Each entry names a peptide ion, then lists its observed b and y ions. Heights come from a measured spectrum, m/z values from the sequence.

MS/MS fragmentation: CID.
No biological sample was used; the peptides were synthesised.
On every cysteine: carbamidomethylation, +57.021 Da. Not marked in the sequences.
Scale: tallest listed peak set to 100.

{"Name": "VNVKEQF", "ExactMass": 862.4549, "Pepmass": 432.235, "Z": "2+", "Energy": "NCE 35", "peak_list": [[166.086,38,"y1"],[214.119,71,"b2"],[276.145,4,"y4²⁺"],[285.666,4,"b5²⁺"],[294.145,4,"y2"],[313.187,29,"b3"],[349.695,13,"b6²⁺"],[382.701,6,"y6²⁺"],[423.187,79,"y3"],[441.282,2,"b4"],[551.282,56,"y4"],[570.325,8,"b5"],[650.351,100,"y5"],[698.383,50,"b6"],[764.394,23,"y6"]]}

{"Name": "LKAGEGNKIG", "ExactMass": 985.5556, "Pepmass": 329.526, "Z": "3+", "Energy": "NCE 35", "peak_list": [[189.123,3,"y2"],[216.134,2,"y4²⁺"],[242.186,10,"b2"],[244.645,11,"y5²⁺"],[250.147,11,"b5²⁺"],[278.658,4,"b6²⁺"],[309.166,3,"y6²⁺"],[313.223,4,"b3"],[317.218,5,"y3"],[335.680,2,"b7²⁺"],[373.196,37,"y8²⁺"],[399.727,9,"b8²⁺"],[431.261,9,"y4"],[437.243,100,"y9²⁺"],[456.269,33,"b9²⁺"],[488.283,23,"y5"],[499.287,4,"b5"]]}

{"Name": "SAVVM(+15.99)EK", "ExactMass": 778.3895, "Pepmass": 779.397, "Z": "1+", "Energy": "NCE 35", "peak_list": [[258.145,16,"b3"],[276.155,10,"y2"],[357.213,19,"b4"],[423.191,100,"y3"],[504.249,39,"b5"],[522.259,80,"y4"],[621.328,38,"y5"],[633.291,50,"b6"],[692.365,3,"y6"]]}

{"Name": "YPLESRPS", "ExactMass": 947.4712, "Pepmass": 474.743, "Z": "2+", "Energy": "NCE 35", "peak_list": [[203.103,3,"y2"],[261.123,12,"b2"],[344.685,7,"y6²⁺"],[359.204,3,"y3"],[374.207,7,"b3"],[393.211,100,"y7²⁺"],[446.236,23,"y4"],[503.250,6,"b4"],[575.278,29,"y5"],[688.362,44,"y6"],[746.383,4,"b6"],[785.415,8,"y7"]]}

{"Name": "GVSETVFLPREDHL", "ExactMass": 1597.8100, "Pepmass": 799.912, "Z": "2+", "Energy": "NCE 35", "peak_list": [[269.161,2,"y2"],[373.172,1,"b4"],[384.188,3,"y3"],[474.219,3,"b5"],[513.230,2,"y4"],[563.306,1,"y9²⁺"],[573.288,6,"b6"],[613.830,8,"y10²⁺"],[665.836,2,"b12²⁺"],[669.331,10,"y5"],[678.351,6,"y11²⁺"],[720.356,17,"b7"],[721.867,23,"y12²⁺"],[734.365,25,"b13²⁺"],[766.384,100,"y6"],[771.402,2,"y13²⁺"],[833.440,7,"b8"],[879.468,35,"y7"],[1026.537,72,"y8"],[1086.594,2,"b10"],[1125.605,16,"y9"],[1215.637,6,"b11"],[1226.653,9,"y10"],[1330.664,11,"b12"]]}

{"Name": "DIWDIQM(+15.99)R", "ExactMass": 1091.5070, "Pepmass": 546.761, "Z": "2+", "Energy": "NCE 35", "peak_list": [[229.118,7,"b2"],[322.154,4,"y2"],[415.198,8,"b3"],[432.705,100,"y6²⁺"],[450.213,19,"y3"],[530.225,8,"b4"],[563.297,8,"y4"],[643.309,11,"b5"],[678.324,29,"y5"],[771.367,2,"b6"],[864.403,28,"y6"],[918.403,2,"b7"]]}

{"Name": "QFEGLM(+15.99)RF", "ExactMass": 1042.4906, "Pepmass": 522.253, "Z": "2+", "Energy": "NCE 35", "peak_list": [[166.086,9,"y1"],[276.134,11,"b2"],[291.657,1,"y4²⁺"],[320.168,2,"y5²⁺"],[322.187,50,"y2"],[384.689,24,"y6²⁺"],[405.177,10,"b3"],[439.713,13,"b7²⁺"],[458.223,4,"y7²⁺"],[462.198,1,"b4"],[469.223,100,"y3"],[575.282,3,"b5"],[582.307,15,"y4"],[639.328,80,"y5"],[722.318,2,"b6"],[768.371,34,"y6"],[878.419,3,"b7"],[915.439,3,"y7"]]}

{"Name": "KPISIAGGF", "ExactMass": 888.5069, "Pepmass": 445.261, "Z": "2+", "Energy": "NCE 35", "peak_list": [[166.086,70,"y1"],[223.108,46,"y2"],[226.155,16,"b2"],[280.129,29,"y3"],[305.700,3,"b6²⁺"],[334.211,2,"b7²⁺"],[339.239,51,"b3"],[351.166,50,"y4"],[362.721,8,"b8²⁺"],[426.271,18,"b4"],[464.250,15,"y5"],[539.355,72,"b5"],[551.282,39,"y6"],[610.392,83,"b6"],[664.366,14,"y7"],[667.414,53,"b7"],[724.435,100,"b8"],[761.419,2,"y8"]]}

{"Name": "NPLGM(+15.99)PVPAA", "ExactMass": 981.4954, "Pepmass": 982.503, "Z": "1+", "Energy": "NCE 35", "peak_list": [[454.266,8,"y5"],[529.244,17,"b5"],[601.301,3,"y6"],[626.297,2,"b6"],[658.323,7,"y7"],[725.365,100,"b7"],[771.407,6,"y8"],[822.418,1,"b8"],[868.460,18,"y9"],[893.455,25,"b9"]]}